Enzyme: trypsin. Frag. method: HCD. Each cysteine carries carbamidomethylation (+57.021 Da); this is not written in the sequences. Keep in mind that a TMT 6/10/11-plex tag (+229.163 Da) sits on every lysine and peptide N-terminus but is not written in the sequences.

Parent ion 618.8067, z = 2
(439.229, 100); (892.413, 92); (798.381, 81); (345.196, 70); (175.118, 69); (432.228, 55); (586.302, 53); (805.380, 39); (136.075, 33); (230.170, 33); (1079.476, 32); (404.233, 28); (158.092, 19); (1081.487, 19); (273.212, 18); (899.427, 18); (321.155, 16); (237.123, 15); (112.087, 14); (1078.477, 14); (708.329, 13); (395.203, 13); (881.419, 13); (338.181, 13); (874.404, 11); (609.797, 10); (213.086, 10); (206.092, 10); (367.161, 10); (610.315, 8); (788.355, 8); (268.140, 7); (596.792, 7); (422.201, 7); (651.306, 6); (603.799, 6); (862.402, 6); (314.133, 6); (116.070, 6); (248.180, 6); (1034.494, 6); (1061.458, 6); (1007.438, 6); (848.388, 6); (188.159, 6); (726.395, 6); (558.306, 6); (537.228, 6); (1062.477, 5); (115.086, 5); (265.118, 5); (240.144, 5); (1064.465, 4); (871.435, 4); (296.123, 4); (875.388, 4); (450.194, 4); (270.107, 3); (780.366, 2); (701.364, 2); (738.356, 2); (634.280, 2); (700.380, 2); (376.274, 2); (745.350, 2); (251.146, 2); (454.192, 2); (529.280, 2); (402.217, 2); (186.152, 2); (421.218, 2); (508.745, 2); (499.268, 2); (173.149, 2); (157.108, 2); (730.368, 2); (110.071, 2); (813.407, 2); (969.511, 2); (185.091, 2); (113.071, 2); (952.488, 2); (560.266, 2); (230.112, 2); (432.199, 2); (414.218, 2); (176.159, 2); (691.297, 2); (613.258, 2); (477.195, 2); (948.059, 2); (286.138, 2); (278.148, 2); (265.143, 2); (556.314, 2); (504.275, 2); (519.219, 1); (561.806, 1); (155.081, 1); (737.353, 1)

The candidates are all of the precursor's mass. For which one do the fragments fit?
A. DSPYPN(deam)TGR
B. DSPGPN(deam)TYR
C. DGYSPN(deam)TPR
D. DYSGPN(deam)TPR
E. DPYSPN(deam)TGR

Choice B (DSPGPN(deam)TYR). The matched b and y ions number 8 for A, 13 for B, 5 for C, 4 for D and 4 for E.

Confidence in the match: 99%
Ions assigned: 112.087 -> imm. R-17; 136.075 -> imm. Y; 155.081 -> int(PG); 157.108 -> y1-18; 158.092 -> y1-17; 175.118 -> y1; 185.091 -> int(SP); 213.086 -> int(PN(deam)); 230.170 -> intact tag; 237.123 -> int(TY-28); 265.118 -> int(TY); 270.107 -> int(GPN(deam)); 296.123 -> int(PN(deam)T-18); 314.133 -> int(PN(deam)T); 321.155 -> y2-17; 338.181 -> y2; 345.196 -> b1; 367.161 -> int(PGPN(deam)); 404.233 -> a2; 414.218 -> b2-18; 421.218 -> y3-18; 422.201 -> y3-17; 432.228 -> b2; 439.229 -> y3; 477.195 -> int(PN(deam)TY); 529.280 -> b3; 537.228 -> y4-17; 558.306 -> a4; 586.302 -> b4; 609.797 -> precursor-18^2+; 634.280 -> y5-17; 651.306 -> y5; 691.297 -> y6-17; 708.329 -> y6; 780.366 -> b6-18; 788.355 -> y7-17; 798.381 -> b6; 805.380 -> y7; 871.435 -> a7; 874.404 -> y8-18; 875.388 -> y8-17; 881.419 -> b7-18; 892.413 -> y8; 899.427 -> b7